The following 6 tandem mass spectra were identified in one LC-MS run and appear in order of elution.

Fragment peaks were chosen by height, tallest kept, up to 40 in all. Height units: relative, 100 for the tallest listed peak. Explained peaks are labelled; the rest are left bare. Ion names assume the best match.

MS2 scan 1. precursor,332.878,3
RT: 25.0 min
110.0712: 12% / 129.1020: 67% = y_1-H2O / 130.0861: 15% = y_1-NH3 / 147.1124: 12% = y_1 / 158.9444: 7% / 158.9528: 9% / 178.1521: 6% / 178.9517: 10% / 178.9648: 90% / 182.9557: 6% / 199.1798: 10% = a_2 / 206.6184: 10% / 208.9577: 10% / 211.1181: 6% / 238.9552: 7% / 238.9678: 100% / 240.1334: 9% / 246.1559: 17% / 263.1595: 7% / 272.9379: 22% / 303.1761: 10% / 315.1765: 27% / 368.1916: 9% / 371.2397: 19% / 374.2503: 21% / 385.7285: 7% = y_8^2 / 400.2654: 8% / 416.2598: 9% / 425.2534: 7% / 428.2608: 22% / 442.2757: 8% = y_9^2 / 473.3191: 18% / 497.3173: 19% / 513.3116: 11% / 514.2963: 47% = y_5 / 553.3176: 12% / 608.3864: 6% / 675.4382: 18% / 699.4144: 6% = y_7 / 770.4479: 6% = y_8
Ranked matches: {"ILAGKPAAQK": 0.98}
Calculated mass: 995.6128 Da | Intensity explained: 25% | Cleavages seen: 5 of 9 | Neutral mass: 995.612 Da | Residues whose order the peaks leave open: G4-K5, P6-Q9

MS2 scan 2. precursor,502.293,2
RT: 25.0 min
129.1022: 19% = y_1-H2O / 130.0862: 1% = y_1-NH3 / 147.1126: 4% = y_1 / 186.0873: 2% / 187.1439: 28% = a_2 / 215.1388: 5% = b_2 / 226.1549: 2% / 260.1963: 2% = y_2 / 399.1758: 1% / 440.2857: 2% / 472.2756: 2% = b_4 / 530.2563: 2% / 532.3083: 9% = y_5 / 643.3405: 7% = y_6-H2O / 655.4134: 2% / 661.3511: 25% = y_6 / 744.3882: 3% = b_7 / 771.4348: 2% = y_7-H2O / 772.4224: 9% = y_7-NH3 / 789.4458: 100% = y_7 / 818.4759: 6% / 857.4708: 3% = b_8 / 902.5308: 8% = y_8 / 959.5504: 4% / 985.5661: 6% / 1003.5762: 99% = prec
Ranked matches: {"TIKEGSQLK": 0.99}
Calculated mass: 1002.5710 Da | Intensity explained: 93% | Cleavages seen: 6 of 8 | Neutral mass: 1002.571 Da | Residues whose order the peaks leave open: G5-Q7

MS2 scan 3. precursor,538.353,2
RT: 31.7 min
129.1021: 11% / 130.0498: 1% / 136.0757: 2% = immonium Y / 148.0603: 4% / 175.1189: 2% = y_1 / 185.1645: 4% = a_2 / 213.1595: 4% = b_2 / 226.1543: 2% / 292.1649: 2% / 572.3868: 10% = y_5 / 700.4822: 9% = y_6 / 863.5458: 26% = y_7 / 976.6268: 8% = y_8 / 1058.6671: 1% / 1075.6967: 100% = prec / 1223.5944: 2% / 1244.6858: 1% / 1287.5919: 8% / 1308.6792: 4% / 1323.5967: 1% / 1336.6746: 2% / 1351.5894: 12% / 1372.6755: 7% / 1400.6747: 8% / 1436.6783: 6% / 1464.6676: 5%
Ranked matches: {"VLYKGVLKR": 0.99}
Calculated mass: 1074.6913 Da | Intensity explained: 68% | Cleavages seen: 5 of 8 | Neutral mass: 1074.691 Da | Residues whose order the peaks leave open: G5-K8

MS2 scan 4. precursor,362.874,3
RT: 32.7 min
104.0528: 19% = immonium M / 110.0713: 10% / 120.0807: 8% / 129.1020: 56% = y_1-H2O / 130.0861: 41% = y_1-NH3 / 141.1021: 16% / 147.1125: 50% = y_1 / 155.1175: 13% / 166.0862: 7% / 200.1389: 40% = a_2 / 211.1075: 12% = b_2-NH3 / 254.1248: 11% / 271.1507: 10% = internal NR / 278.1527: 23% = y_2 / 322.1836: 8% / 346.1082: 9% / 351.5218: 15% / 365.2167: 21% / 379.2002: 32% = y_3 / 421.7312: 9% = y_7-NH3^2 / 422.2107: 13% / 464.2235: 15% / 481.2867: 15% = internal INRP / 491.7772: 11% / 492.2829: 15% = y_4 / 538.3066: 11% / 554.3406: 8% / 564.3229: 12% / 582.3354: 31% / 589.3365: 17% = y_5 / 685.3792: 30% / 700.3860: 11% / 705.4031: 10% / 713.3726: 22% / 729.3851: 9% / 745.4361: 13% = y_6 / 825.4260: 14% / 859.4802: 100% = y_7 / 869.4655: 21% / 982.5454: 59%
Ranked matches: {"NINRPLTMK": 0.99}
Calculated mass: 1085.6015 Da | Intensity explained: 53% | Cleavages seen: 7 of 8 | Neutral mass: 1085.600 Da | Residues whose order the peaks leave open: N1-I2

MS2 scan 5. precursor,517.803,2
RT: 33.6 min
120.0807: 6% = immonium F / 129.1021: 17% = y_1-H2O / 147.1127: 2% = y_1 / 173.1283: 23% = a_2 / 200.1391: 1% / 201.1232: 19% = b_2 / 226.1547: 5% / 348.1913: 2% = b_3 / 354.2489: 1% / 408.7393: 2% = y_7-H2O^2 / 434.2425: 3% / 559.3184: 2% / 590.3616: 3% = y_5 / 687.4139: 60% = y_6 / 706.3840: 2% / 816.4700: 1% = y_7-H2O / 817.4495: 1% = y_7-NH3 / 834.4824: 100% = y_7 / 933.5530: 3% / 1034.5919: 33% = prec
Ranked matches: {"SIFPSSRLK": 0.99}
Calculated mass: 1033.5920 Da | Intensity explained: 94% | Cleavages seen: 4 of 8 | Neutral mass: 1033.591 Da | Residues whose order the peaks leave open: S1-I2, S5-L8

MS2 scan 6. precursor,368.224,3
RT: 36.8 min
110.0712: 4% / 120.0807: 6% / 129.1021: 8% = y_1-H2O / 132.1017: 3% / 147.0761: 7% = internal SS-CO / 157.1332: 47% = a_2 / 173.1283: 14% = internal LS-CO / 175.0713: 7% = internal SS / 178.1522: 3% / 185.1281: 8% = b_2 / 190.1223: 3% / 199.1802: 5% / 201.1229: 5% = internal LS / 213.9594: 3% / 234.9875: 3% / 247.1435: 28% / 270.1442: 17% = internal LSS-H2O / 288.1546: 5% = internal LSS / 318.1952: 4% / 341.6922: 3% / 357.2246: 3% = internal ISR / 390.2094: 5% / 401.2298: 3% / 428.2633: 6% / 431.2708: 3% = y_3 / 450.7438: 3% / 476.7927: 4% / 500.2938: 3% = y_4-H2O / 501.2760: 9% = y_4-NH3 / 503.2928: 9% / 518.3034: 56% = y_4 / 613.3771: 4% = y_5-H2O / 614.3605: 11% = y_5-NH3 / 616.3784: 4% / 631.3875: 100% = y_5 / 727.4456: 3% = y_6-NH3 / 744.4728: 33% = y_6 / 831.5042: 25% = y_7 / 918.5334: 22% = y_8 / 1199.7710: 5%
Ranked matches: {"ALSSIISRQK": 0.99}
Calculated mass: 1101.6506 Da | Intensity explained: 79% | Cleavages seen: 6 of 9 | Neutral mass: 1101.650 Da | Residues whose order the peaks leave open: A1-L2, R8-K10

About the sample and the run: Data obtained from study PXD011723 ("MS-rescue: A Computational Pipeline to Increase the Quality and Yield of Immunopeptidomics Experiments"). Organism of origin: Homo sapiens. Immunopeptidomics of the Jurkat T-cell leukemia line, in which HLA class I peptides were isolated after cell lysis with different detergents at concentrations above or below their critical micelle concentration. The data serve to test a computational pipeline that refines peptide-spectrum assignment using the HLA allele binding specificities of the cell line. The sample: strain: Jurkat; material: cells; health: T-cell acute lymphoblastic leukemia; treatment: lysis with Triton X-100; dose: 0.113% (w/v); detergent concentration: high relative to critical micelle concentration; extract: HLA class I immunoprecipitation (W6/32); fraction: pooled odd fractions. The peptides were analyzed without enzymatic digestion. Measurements were performed with Orbitrap Fusion Lumos as the instrument.